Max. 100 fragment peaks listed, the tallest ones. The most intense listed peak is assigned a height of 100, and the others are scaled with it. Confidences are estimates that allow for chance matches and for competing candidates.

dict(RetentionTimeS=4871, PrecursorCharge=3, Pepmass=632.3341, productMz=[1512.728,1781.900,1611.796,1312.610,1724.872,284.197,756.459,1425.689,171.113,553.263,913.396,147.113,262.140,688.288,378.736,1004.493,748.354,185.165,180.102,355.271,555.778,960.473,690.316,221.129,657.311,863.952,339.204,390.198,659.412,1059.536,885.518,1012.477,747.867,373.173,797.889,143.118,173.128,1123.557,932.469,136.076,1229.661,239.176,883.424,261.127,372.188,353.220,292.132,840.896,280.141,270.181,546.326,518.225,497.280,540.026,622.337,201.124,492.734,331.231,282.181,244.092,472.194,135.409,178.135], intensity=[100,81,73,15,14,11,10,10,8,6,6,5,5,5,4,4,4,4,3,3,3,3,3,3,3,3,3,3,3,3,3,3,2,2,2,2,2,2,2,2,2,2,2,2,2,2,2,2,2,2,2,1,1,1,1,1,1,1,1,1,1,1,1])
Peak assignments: 147.11 [y1 +K], 262.14 [y2 +D], 390.20 [y3 +Q], 553.26 [y4 +Y], 883.42 [y8], 555.78 [y10++ +RA], 1312.61 [y12 +SD], 1425.69 [y13 +I], 1512.73 [y14 +S], 1611.80 [y15 +V], 1724.87 [y16 +L], 1781.90 [y17 +G], 171.11 [b2 +IG], 284.20 [b3 +L], 622.34 [b13++], 372.19 [y3-H2O], 373.17 [y3-NH3], 747.87 [y14-H2O++], 748.35 [y14-NH3++], 797.89 [y15-NH3++], 143.12 [a2], 173.13 [internal-SI-CO], 201.12 [internal-SI], 244.09 [internal-QD], 270.18 [internal-GLV], 292.13 [internal-YQ], 136.08 [Y immonium]
Peptide: IGLVSISDRASSGVYQDK
P(correct): 0.99
Elemental formula: C81H135N23O29
Intensity explained: 79%
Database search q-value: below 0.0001
Residues the ladder does not order: S7-D8, R9-A10, S11-G13
Probably mixed in: TFC(+57.02)AHAPGAVEPLQSAIK (3+), giving 331.23 [y3], 546.33 [y5], 659.41 [y6], 688.29 [b6], 756.46 [y7], 913.40 [b9]

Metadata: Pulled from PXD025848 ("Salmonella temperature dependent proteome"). Taxonomy: Salmonella enterica subsp. enterica serovar Typhimurium str. 14028S. Recorded for this sample: strain: 14028s (NCTC 12023); genotype: wild type; material: whole cell lysate; treatment: growth temperature 20 °C; medium: LB medium. The digest was prepared with trypsin. Data acquired on Q Exactive.